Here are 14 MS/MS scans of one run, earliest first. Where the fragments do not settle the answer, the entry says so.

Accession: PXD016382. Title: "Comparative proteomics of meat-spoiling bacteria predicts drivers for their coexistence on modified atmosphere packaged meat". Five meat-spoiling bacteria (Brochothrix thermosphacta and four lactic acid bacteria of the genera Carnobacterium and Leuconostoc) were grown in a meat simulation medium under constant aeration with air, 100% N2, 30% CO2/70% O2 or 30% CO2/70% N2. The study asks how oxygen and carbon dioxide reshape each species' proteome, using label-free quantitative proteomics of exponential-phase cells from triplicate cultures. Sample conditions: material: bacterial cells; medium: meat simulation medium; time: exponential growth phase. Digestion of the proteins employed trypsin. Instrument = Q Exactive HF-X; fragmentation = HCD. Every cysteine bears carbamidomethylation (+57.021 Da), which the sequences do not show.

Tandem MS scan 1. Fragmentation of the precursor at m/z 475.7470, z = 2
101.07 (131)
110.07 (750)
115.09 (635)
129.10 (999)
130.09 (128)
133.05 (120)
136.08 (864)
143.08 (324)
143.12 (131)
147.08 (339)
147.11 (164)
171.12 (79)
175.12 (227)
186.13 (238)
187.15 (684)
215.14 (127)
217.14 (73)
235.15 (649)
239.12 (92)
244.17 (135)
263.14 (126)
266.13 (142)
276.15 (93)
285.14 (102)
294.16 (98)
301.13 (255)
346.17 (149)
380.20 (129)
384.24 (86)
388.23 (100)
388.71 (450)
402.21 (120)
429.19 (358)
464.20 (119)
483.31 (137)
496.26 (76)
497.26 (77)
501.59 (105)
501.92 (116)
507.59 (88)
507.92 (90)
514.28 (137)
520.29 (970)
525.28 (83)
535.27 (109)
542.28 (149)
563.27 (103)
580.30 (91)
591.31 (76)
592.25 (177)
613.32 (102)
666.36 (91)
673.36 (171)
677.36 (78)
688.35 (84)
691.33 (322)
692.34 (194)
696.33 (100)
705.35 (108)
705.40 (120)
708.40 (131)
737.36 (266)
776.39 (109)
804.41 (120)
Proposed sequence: VYYHQIAG
Reliability: 98%
Theoretical neutral mass: 949.4658 Da | Precursor error: +14.4 ppm
Matched peaks:
mz,ion
101.07,imm. Q
110.07,imm. H
136.08,imm. Y
147.08,y2
235.15,a2
263.14,b2
346.17,b5^2
429.19,int. YHQ
464.20,int. YYH
525.28,y5
542.28,int. YHQI
563.27,b4
688.35,y6
691.33,b5
804.41,b6

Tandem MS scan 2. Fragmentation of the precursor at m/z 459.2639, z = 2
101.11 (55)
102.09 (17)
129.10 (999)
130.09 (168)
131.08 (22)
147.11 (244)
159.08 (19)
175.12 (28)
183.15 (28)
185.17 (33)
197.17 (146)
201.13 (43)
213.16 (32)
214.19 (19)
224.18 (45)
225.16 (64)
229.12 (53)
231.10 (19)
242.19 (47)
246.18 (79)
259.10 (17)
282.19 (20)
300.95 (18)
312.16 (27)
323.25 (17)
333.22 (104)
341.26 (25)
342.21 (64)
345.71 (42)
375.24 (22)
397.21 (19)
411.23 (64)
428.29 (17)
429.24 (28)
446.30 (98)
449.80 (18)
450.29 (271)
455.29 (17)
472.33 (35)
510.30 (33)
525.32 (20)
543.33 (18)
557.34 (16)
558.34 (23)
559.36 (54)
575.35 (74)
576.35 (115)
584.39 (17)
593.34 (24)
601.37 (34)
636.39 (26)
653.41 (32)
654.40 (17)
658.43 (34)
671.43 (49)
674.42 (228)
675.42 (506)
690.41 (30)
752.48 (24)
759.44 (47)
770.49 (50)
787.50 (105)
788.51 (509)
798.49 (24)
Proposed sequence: ASGTEALLR
Reliability: 65%
Alternatives: other (35%)
Matched peaks:
mz,ion
131.08,a2
159.08,b2
175.12,y1
472.33,y4
601.37,y5
759.44,y7
Looks chimeric with: KLVELSVK (2+), giving y1 147.11, b2 242.19, y2 246.18, y3 333.22, b3 341.26, y4 446.30, y5 575.35, y6 674.42, y7 787.50

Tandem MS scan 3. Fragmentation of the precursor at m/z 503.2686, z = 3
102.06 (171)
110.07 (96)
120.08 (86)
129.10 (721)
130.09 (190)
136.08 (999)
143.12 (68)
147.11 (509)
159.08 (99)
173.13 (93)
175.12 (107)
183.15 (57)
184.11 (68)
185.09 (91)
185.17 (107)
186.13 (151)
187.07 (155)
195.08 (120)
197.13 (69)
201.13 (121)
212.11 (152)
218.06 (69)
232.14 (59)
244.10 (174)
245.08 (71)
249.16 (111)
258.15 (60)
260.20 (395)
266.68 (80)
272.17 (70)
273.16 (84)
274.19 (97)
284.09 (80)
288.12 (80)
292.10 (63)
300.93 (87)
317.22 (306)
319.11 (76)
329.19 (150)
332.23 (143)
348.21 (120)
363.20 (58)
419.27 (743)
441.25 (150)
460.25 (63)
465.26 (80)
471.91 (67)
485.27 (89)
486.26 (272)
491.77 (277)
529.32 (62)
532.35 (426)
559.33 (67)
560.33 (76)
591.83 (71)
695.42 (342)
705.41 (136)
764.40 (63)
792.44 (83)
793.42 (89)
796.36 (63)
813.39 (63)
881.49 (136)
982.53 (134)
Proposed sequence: NPNSLTGEYLSGKK
Reliability: 99%
Theoretical neutral mass: 1506.7678 Da | Precursor error: +10.7 ppm
Matched peaks:
mz,ion
102.06,imm. E
129.10,y1-H2O
130.09,y1-NH3
136.08,imm. Y
147.11,y1
159.08,int. TG
173.13,int. SL-CO
184.11,a2
186.13,int. GK
187.07,int. GE
195.08,b2-NH3
201.13,int. SL
212.11,b2
258.15,int. LSG
266.68,y5^2
273.16,int. SGK
288.12,int. TGE
332.23,y3
348.21,y6^2
419.27,y4
441.25,y8^2
465.26,y13^3
491.77,y9^2
532.35,y5
591.83,y11^2
695.42,y6
796.36,b8-NH3
813.39,b8
881.49,y8
982.53,y9

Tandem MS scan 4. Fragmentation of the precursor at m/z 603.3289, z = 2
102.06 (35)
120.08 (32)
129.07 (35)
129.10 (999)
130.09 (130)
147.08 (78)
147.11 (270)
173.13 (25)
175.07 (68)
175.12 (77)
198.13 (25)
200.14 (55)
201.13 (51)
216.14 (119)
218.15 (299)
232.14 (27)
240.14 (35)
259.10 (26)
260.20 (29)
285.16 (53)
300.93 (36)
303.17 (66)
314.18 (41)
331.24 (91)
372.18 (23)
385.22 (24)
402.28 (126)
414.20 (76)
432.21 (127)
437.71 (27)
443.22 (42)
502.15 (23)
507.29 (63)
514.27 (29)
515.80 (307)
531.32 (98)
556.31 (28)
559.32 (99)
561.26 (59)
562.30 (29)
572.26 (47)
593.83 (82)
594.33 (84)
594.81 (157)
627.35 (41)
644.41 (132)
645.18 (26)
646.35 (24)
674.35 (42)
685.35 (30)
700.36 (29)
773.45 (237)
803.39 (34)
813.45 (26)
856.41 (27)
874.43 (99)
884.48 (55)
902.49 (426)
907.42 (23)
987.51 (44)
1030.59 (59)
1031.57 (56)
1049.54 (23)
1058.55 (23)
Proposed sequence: RVEELFQER
Reliability: 65%
Alternatives: KANEQTMLAAK isolated at M+1 (15%); other (20%)
The fragments do not clearly separate these candidates.
Matched peaks (first sequence):
mz,ion
102.06,imm. E
120.08,imm. F
175.12,y1
314.18,b5^2
385.22,b3
414.20,y3-H2O
432.21,y3
443.22,b7-NH3^2
514.27,b4
594.33,p-H2O^2
594.81,p-NH3^2
627.35,b5
884.48,b7-H2O
902.49,b7
1049.54,y8

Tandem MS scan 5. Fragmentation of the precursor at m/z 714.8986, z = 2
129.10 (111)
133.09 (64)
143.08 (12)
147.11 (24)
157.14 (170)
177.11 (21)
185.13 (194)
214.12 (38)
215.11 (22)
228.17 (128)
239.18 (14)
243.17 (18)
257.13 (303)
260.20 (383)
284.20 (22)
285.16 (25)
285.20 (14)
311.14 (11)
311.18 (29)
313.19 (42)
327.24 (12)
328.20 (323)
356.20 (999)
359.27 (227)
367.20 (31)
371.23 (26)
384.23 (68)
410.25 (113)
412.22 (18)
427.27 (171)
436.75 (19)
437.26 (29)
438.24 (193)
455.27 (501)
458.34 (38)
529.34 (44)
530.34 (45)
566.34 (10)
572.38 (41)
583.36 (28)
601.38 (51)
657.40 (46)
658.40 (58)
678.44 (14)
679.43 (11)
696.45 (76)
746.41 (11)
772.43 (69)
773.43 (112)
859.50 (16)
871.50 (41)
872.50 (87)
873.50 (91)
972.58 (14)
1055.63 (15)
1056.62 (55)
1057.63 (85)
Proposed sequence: EAQQLLNDIKEK
Reliability: 90%
Theoretical neutral mass: 1427.7620 Da | Precursor error: +14.4 ppm
Matched peaks:
mz,ion
147.11,y1
311.14,b3-H2O
746.41,y6
859.50,y7
972.58,y8

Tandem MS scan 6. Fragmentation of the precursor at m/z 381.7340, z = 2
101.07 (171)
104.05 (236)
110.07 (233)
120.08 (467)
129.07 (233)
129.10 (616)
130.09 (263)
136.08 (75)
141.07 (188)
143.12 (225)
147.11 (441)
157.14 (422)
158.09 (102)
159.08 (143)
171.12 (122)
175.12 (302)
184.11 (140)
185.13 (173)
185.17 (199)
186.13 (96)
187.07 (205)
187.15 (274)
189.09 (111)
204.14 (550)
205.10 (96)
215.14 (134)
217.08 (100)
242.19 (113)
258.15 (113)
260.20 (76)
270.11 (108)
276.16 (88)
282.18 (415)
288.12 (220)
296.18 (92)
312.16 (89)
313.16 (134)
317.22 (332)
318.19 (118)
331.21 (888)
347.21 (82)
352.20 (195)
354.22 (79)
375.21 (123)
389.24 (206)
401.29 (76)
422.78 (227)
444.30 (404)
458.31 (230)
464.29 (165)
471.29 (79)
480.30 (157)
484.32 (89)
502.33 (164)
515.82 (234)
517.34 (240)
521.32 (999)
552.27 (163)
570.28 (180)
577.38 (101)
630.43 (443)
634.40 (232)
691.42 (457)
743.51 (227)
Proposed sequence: AGLGFIGK
Reliability: 99%
Theoretical neutral mass: 761.4436 Da | Precursor error: +12.9 ppm
Matched peaks:
mz,ion
101.07,a2
120.08,imm. F
129.07,b2
129.10,y1-H2O
130.09,y1-NH3
147.11,y1
186.13,y2-H2O
204.14,y2
317.22,y3
318.19,int. LGF
375.21,int. GLGF
464.29,y4
521.32,y5
634.40,y6
691.42,y7
Looks chimeric with: IADTLLKLEK (3+), giving b2 185.13, y2 276.16, y3 389.24, y4 517.34, y5 630.43, y6 743.51

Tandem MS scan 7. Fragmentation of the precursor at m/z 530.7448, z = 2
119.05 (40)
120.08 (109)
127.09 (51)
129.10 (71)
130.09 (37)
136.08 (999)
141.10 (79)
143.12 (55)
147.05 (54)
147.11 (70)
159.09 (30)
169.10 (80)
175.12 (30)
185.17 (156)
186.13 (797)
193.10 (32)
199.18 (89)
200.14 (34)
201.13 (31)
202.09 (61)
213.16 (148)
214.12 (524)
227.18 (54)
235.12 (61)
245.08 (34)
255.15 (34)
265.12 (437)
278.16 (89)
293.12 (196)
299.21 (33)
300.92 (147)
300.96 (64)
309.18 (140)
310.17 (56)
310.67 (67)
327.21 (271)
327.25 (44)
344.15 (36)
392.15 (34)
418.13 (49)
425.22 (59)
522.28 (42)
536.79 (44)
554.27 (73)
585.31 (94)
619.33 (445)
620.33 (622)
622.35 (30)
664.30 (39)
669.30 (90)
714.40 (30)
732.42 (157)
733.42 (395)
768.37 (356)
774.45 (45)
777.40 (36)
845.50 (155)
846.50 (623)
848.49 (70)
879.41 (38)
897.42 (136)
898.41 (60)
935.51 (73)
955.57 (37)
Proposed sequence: YEVDEFMK
Reliability: 99%
Theoretical neutral mass: 1059.4583 Da | Precursor error: +15.8 ppm
Matched peaks:
mz,ion
120.08,imm. F
129.10,y1-H2O
130.09,y1-NH3
136.08,imm. Y
147.11,y1
265.12,a2
278.16,y2
293.12,b2
344.15,int. EVD
392.15,int. DEF
425.22,y3
554.27,y4
669.30,y5
768.37,y6
879.41,y7-H2O
897.42,y7

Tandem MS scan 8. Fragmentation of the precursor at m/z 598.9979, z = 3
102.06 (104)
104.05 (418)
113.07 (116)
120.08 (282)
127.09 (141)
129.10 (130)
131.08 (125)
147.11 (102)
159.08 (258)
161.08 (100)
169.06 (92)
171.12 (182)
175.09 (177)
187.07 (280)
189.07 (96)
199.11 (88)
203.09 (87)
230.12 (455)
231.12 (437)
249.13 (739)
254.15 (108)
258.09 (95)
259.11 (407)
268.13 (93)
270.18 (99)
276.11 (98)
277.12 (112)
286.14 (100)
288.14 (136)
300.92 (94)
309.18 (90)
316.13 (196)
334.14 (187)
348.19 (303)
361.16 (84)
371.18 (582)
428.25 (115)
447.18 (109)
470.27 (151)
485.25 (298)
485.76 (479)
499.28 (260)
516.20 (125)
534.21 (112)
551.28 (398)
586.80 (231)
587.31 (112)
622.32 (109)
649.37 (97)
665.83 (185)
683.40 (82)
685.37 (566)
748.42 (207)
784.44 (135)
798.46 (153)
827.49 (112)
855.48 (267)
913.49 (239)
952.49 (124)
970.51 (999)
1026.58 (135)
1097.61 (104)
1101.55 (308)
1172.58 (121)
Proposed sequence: EGIPTSLAIETSGHAALK
Reliability: 90%
Theoretical neutral mass: 1793.9523 Da | Precursor error: +10.9 ppm
Matched peaks:
mz,ion
102.06,a1
129.10,y1-H2O
147.11,y1
159.08,a2
169.06,b2-H2O
187.07,b2
499.28,y15^3
649.37,y13^2
683.40,y7
748.42,y15^2
784.44,y8
913.49,y9
1026.58,y10
1097.61,y11

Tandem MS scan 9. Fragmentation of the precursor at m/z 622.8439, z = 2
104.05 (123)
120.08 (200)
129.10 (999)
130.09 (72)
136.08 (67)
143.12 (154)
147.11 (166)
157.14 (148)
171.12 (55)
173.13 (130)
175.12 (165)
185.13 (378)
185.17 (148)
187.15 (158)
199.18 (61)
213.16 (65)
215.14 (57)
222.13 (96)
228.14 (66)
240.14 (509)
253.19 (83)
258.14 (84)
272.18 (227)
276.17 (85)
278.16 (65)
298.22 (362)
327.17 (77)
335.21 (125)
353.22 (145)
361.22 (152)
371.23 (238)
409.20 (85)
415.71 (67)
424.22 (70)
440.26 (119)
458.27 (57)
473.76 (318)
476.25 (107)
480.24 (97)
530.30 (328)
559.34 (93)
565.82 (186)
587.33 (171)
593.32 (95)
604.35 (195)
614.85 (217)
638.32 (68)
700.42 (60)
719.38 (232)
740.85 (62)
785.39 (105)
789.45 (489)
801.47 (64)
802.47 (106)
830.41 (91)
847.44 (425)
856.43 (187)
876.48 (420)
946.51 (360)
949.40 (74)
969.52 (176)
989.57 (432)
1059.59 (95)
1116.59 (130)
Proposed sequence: KFIAFTFQDK
Reliability: 90%
Theoretical neutral mass: 1243.6601 Da | Precursor error: +10.5 ppm
Matched peaks:
mz,ion
120.08,imm. F
129.10,y1-H2O
130.09,y1-NH3
147.11,y1
276.17,b2
476.25,y8-H2O^2
638.32,y5
785.39,y6
856.43,y7
969.52,y8
1116.59,y9

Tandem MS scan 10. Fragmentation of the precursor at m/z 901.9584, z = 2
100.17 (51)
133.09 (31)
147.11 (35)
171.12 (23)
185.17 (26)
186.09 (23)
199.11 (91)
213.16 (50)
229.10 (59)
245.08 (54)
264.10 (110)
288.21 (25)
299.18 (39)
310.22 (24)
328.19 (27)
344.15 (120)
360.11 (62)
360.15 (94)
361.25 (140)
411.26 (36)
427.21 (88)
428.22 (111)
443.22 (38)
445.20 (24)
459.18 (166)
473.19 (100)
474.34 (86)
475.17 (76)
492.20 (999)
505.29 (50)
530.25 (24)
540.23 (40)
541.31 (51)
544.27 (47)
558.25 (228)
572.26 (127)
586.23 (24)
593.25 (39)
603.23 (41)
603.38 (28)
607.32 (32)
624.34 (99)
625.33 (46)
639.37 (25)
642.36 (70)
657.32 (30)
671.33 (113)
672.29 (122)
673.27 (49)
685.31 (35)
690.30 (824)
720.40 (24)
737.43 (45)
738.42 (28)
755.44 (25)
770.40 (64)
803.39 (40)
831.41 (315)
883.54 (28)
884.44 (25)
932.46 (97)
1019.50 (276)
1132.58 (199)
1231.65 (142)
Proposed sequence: IDDEVVISTPGGDMQVK
Reliability: 99%
Theoretical neutral mass: 1801.8768 Da | Precursor error: +14.1 ppm
Matched peaks:
mz,ion
147.11,y1
328.19,int. EVV
344.15,b3
360.11,int. DDE
443.22,int. DEVV
445.20,a4
459.18,int. DDEV
473.19,b4
505.29,y4
544.27,a5
572.26,b5
586.23,int. PGGDMQ
671.33,b6
831.41,y8
932.46,y9
1019.50,y10
1132.58,y11
1231.65,y12

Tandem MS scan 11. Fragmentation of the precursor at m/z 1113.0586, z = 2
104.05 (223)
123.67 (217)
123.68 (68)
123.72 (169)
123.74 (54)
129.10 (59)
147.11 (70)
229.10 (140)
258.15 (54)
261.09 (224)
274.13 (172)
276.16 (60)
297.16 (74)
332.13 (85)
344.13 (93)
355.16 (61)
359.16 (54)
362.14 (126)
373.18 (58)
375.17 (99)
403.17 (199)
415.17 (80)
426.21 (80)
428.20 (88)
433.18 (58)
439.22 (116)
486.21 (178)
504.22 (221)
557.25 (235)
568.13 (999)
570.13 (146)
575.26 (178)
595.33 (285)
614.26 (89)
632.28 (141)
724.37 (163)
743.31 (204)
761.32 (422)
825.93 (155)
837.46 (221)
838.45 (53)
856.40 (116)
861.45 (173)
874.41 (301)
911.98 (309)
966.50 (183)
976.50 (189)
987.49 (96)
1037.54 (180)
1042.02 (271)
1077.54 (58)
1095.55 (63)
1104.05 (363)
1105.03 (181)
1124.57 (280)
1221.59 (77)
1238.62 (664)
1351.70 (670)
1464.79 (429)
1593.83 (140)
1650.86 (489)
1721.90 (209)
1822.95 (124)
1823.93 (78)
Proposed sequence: AAMETAGEIINSAELERYEK
Reliability: 99%
Theoretical neutral mass: 2224.0682 Da | Precursor error: +15.5 ppm
Matched peaks:
mz,ion
104.05,imm. M
129.10,y1-H2O
147.11,y1
258.15,y2-H2O
261.09,int. ME
274.13,b3
276.16,y2
332.13,int. AME
344.13,int. MET-H2O
359.16,int. ETAG
362.14,int. MET
375.17,a4
403.17,b4
433.18,int. AMET
439.22,y3
486.21,b5-H2O
504.22,b5
557.25,b6-H2O
575.26,b6
595.33,y4
614.26,b7-H2O
632.28,b7
724.37,y5
743.31,b8-H2O
761.32,b8
825.93,y14^2
837.46,y6
856.40,b9-H2O
861.45,y15^2
874.41,b9
911.98,y16^2
966.50,y7
976.50,y17^2
987.49,b10
1037.54,y8
1042.02,y18^2
1077.54,y19^2
1104.05,p-H2O^2
1124.57,y9
1221.59,y10-NH3
1238.62,y10
1351.70,y11
1464.79,y12
1593.83,y13
1650.86,y14
1721.90,y15
1822.95,y16

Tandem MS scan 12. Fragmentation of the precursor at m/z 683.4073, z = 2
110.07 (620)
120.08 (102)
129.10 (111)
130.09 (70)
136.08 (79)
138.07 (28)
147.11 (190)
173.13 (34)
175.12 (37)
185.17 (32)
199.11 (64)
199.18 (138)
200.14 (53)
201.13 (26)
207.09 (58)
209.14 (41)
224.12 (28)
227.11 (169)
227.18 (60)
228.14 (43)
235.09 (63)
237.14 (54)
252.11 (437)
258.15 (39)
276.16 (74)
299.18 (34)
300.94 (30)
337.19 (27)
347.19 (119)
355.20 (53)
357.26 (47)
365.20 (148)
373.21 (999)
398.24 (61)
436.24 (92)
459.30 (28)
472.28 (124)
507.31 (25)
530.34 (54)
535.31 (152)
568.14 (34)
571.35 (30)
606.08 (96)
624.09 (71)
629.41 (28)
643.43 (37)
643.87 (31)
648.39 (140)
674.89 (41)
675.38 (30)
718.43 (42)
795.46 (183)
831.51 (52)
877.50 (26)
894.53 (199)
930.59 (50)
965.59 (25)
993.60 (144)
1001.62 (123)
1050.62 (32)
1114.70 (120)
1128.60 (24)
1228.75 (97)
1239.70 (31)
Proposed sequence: HNIAVLFVVPEK
Reliability: 99%
Theoretical neutral mass: 1364.7816 Da | Precursor error: +13.5 ppm
Matched peaks:
mz,ion
110.07,imm. H
120.08,imm. F
129.10,y1-H2O
130.09,y1-NH3
147.11,y1
199.11,int. PE-CO
200.14,int. NI-CO
224.12,a2
227.11,int. PE
228.14,int. NI
235.09,b2-NH3
252.11,b2
258.15,y2-H2O
276.16,y2
299.18,int. NIA
347.19,b3-H2O
355.20,y3-H2O
365.20,b3
373.21,y3
436.24,b4
459.30,int. VLFV
472.28,y4
507.31,a5
535.31,b5
571.35,y5
648.39,b6
718.43,y6
795.46,b7
831.51,y7
877.50,b8-NH3
894.53,b8
930.59,y8
993.60,b9
1001.62,y9
1114.70,y10
1228.75,y11

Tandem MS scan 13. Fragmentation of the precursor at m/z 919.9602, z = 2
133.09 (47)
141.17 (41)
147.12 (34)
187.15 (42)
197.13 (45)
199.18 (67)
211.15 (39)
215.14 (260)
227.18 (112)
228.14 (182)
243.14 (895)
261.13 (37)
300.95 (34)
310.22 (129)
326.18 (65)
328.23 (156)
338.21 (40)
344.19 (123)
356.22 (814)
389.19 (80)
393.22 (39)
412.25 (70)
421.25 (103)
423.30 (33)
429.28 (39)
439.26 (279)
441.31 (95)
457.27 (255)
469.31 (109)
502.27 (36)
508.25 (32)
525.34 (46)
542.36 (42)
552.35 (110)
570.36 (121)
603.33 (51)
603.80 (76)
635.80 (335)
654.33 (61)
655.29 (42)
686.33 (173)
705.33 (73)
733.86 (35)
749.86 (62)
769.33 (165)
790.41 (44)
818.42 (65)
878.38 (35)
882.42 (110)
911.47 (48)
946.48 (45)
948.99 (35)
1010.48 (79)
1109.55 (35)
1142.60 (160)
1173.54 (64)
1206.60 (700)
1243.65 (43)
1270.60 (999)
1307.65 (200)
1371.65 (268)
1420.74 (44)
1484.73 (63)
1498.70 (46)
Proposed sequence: LNIPLM(ox)SASMDTVTDSK
Reliability: 30%
Alternatives: LNIPLMSASM(ox)DTVTDSK (15%); other (55%)
Too few site-determining ions to place the modification firmly.
Matched peaks (first sequence):
mz,ion
147.12,y1
228.14,b2
421.25,b4-NH3
749.86,y14^2
878.38,y8-H2O
1371.65,b13-H2O
1498.70,y14

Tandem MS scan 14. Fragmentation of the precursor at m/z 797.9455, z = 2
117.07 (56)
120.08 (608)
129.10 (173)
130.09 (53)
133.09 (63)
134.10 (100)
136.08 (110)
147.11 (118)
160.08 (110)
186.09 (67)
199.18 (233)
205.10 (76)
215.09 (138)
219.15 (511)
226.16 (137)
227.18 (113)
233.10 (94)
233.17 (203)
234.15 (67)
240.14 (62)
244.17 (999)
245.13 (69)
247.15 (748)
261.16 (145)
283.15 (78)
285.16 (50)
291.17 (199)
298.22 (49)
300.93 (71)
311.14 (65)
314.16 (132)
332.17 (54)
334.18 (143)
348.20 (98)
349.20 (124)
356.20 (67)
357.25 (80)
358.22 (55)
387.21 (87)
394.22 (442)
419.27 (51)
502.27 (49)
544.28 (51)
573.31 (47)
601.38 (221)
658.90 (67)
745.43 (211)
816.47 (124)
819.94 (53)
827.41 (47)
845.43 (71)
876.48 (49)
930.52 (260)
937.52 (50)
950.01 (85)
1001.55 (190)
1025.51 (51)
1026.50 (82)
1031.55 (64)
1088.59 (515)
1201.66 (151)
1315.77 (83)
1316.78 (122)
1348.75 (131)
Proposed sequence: FVFLSANAGSPFIPK
Reliability: 99%
Theoretical neutral mass: 1593.8555 Da | Precursor error: +13.1 ppm
Matched peaks:
mz,ion
120.08,imm. F
129.10,y1-H2O
130.09,y1-NH3
147.11,y1
186.09,int. AN
219.15,a2
226.16,y2-H2O
233.17,int. FL-CO
244.17,y2
245.13,int. PF
247.15,b2
261.16,int. FL
314.16,int. SPF-H2O
332.17,int. SPF
348.20,int. FLS
357.25,y3
358.22,int. PFI
394.22,b3
601.38,y5
745.43,y7
816.47,y8
930.52,y9
1001.55,y10
1088.59,y11
1201.66,y12
1348.75,y13